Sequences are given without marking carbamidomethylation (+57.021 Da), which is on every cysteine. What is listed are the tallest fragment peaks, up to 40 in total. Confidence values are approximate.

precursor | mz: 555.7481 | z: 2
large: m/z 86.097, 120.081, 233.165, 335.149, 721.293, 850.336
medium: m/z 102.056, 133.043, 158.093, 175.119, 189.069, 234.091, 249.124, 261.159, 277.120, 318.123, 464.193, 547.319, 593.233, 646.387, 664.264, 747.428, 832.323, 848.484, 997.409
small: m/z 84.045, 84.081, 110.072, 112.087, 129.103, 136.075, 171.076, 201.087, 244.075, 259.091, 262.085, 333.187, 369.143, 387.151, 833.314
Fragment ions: 84.045 is E-18 immonium, 86.097 is L/I immonium, 102.056 is E immonium, 112.087 is R-17 immonium, 120.081 is F immonium, 133.043 is C(cam) immonium, 158.093 is y1-17, 175.119 is y1, 201.087 is internal-AE, 233.165 is a2, 249.124 is internal-FE-28, 259.091 is internal-EE, 261.159 is b2, 277.120 is internal-FE, 318.123 is y2-17, 335.149 is y2, 387.151 is internal-EGAE, 464.193 is y3, 593.233 is y4, 664.264 is y5, 721.293 is y6, 832.323 is y7-18, 833.314 is y7-17, 850.336 is y7, 997.409 is y8
Assignment: IFEGAEECR, firm
Molecular formula: C46H71N13O17S
Mass error: +0.4 ppm
Bond coverage: 8 of 8
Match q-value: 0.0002
Measured neutral mass: 1109.482 Da

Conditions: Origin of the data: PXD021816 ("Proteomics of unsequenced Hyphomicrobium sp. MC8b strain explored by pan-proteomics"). Species sampled: Hyphomicrobium sp. MC8b. Experimental condition: strain: MC8b; material: cells; medium: mineral minimal medium; time: exponential phase; genome: PRJEB40967. Cleavage enzyme: trypsin. The measurements were made on Q Exactive HF.